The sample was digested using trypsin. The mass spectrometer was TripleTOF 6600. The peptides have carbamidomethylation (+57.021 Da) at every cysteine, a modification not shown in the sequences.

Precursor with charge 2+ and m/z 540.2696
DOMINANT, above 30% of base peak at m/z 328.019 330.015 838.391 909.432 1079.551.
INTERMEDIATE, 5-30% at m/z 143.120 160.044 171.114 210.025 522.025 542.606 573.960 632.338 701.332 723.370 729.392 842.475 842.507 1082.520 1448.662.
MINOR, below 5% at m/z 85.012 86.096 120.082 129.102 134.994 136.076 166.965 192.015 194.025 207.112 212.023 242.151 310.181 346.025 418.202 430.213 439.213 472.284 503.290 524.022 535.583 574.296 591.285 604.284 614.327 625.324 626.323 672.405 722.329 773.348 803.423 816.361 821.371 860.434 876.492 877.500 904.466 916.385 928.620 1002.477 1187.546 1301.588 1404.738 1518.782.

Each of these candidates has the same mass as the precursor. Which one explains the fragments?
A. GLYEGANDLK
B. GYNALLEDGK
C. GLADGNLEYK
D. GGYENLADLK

Option C. Matching the b and y ions to the spectrum gives 3 for A, 1 for B, 7 for C and 0 for D.

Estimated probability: 99%
Explained peaks: y2 at 310.18, y3 at 439.21, y6 at 723.37, y7 at 838.39, y8 at 909.43, b2 at 171.11, b3 at 242.15, y1-H2O at 129.10, y7-NH3 at 821.37, a2 at 143.12, L/I immonium at 86.10, Y immonium at 136.08